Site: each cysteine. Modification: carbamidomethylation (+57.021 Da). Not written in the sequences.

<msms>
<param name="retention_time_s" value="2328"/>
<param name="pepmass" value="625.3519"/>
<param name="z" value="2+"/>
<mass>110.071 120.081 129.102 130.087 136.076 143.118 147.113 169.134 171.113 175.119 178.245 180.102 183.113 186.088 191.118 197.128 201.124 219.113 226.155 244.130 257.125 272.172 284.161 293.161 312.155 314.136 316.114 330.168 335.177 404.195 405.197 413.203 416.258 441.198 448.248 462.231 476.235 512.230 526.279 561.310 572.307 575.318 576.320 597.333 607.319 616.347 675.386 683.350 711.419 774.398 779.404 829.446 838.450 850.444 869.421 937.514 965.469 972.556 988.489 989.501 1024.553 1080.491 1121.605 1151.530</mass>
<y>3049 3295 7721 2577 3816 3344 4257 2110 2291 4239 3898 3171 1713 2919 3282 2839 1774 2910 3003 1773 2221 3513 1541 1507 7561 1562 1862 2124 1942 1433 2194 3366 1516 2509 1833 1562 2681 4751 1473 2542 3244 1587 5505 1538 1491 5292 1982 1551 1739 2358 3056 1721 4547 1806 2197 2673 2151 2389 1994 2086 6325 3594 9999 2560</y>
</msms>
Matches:
1. KPSVYVGALGMK (prob. 99%)
Elemental formula: C57H96N14O15S
Calculated mass: 1248.6900 Da
Share of listed intensity explained: 36%
Order taken from the database: G7-L9
Peak annotations: {"147.113": "y(1) +K", "335.177": "y(3) +GM", "576.320": "y(6) +GAL", "675.386": "y(7) +V", "838.450": "y(8) +Y", "937.514": "y(9) +V", "1024.553": "y(10) +S", "1121.605": "y(11) +P", "561.310": "y(11)^2", "226.155": "b(2) +KP", "575.318": "b(5) +SVY", "972.556": "b(10)", "129.102": "y(1)-H2O", "130.087": "y(1)-NH3", "616.347": "prec-H2O^2", "284.161": "int(PSV)", "136.076": "immonium Y"}

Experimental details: The sample was prepared from Moorella thermoacetica ATCC 39073. Proteins were digested with trypsin. Instrument and fragmentation method: Orbitrap Fusion Lumos, HCD.